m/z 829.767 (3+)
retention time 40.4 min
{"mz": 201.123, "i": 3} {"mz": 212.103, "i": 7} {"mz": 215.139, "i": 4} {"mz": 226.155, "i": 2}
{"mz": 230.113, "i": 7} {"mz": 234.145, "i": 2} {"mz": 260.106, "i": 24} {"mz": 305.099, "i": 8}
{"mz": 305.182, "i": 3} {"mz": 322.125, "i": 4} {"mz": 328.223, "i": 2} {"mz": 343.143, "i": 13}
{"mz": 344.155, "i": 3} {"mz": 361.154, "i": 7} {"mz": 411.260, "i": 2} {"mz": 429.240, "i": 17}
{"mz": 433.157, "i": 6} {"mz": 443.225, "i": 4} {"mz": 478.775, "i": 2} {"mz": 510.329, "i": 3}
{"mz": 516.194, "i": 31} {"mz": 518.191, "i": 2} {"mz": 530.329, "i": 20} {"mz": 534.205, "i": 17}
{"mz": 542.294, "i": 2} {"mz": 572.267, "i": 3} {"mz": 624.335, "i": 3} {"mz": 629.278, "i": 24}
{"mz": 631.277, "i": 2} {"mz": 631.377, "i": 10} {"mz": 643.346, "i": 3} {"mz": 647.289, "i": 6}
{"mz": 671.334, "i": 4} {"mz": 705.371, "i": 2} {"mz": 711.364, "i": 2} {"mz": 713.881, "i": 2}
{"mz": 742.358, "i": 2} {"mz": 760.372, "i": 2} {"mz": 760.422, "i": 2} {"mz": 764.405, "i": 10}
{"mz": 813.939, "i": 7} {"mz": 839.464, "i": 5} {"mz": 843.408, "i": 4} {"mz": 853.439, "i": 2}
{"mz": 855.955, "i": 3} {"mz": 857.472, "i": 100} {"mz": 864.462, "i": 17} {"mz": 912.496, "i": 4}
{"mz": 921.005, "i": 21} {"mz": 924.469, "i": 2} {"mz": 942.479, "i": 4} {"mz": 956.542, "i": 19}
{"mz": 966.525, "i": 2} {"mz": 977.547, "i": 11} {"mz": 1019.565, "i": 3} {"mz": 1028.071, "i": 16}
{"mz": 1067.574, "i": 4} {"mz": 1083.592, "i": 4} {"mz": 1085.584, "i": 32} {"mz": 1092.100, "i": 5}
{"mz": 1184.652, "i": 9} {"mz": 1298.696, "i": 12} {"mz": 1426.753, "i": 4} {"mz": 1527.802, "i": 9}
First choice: [Acetyl]-MMQTLLTVTQNVEVPETPKASK (confidence 0.99)
PTMs: acetylation on the N-terminus | Formula: C107H183N27O36S2 | Cleavages seen: 18 of 21 | Protein match: Melanoma-associated antigen D2 (MAGED2, Q9UNF1) | Position in protein: 26-47 | Organism: Homo sapiens | Observed mass: 2486.279 Da | Stretches of unproven order: M1-M2, P18-K19, S21-K22
Fragment assignments: 201.123 TV internal, 212.103 QT-H2O internal, 215.139 TL internal, 226.155 PK internal, 230.113 QT internal, 234.145 y2, 260.106 MQ internal, 305.099 b2, 305.182 y3, 328.223 TLL internal, 343.143 MQT-H2O internal, 344.155 TQN internal, 361.154 MQT internal, 429.240 y8²⁺, 433.157 b3, 443.225 VTQN internal, 478.775 y9²⁺, 516.194 b4-H2O, 530.329 y5, 534.205 b4, 624.335 PETPKA internal, 629.278 b5-H2O, 631.377 y6, 647.289 b5, 705.371 y13-NH3²⁺, 713.881 y13²⁺, 742.358 b6-H2O, 760.372 b6, 760.422 y7, 764.405 y14²⁺, 813.939 y15²⁺, 839.464 y8-H2O, 843.408 b7-H2O, 855.955 y16-NH3²⁺, 857.472 y8, 864.462 y16²⁺, 912.496 y17-NH3²⁺, 921.005 y17²⁺, 942.479 b8-H2O, 956.542 y9, 977.547 y18²⁺, 1019.565 y19-NH3²⁺, 1028.071 y19²⁺, 1067.574 y10-H2O, 1083.592 y20-NH3²⁺, 1085.584 y10, 1092.100 y20²⁺, 1184.652 y11, 1298.696 y12, 1426.753 y13, 1527.802 y14

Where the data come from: The biological material was derived from Homo sapiens. Experimental condition: strain: HEK293T; material: cells; treatment: MAGED2 wild type bait; genotype: MAGED2 wild type. Peptide fragmentation: HCD.